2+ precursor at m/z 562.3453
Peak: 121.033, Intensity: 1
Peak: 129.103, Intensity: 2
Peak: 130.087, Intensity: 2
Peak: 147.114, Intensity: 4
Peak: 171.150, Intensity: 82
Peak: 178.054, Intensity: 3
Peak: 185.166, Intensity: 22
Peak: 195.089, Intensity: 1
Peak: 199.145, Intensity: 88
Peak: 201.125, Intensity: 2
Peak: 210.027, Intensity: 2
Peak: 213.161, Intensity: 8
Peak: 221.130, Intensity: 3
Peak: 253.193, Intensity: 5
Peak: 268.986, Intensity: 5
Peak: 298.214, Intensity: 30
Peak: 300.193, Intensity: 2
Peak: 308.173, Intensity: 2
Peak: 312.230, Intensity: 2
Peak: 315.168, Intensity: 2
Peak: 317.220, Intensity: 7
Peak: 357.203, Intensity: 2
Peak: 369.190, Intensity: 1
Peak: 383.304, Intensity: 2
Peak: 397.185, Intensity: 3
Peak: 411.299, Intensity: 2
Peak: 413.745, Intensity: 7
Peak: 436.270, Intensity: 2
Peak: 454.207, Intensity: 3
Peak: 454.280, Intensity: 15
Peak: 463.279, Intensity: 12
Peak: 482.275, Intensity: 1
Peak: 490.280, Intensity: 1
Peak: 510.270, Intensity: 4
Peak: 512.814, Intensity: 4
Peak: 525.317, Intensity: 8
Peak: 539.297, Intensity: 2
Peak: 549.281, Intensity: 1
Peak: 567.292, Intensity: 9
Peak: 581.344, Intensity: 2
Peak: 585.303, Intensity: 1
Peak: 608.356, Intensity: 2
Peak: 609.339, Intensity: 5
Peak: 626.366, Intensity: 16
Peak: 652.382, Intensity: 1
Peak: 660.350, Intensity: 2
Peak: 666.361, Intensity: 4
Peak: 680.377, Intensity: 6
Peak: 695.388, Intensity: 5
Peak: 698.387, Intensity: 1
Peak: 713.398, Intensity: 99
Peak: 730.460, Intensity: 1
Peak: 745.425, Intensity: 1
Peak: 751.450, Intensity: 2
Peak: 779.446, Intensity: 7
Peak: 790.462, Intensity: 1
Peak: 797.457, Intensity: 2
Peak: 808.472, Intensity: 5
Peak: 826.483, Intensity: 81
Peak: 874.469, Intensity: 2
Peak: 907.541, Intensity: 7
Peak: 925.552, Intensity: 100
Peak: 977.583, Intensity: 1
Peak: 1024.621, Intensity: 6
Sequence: VVVISTAHGLK
Match probability: 0.99
PTMs: none
Matched intensity: 89%
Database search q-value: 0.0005
Neutral mass: 1122.676 Da
Order not fixed by the main ion series: G9-L10
Assignments:
y1-H2O 129.103
y1-NH3 130.087
y1 147.114
a2 171.150
VI-CO internal 185.166
HG internal 195.089
b2 199.145
IS internal 201.125
VI internal 213.161
b3 298.214
y3-NH3 300.193
HGL internal 308.173
VVI internal 312.230
y3 317.220
y7 2+ 357.203
a4 383.304
STAH internal 397.185
b4 411.299
y8 2+ 413.745
y4-H2O 436.270
y4 454.280
y9 2+ 463.279
y10 2+ 512.814
y5 525.317
y6-H2O 608.356
y6-NH3 609.339
y6 626.366
y7-H2O 695.388
y7 713.398
y8-H2O 808.472
y8 826.483
y9-H2O 907.541
y9 925.552
b10 977.583
y10 1024.621

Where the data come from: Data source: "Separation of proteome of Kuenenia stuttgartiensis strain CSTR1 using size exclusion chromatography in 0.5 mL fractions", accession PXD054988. organism=Candidatus Kuenenia stuttgartensis. Experimental condition: run type: fraction series; strain: CSTR1; material: cell extract; extract: size exclusion fraction F17 (0.5 mL); fraction: F17. Digestion: trypsin. Measured on Orbitrap Fusion (HCD).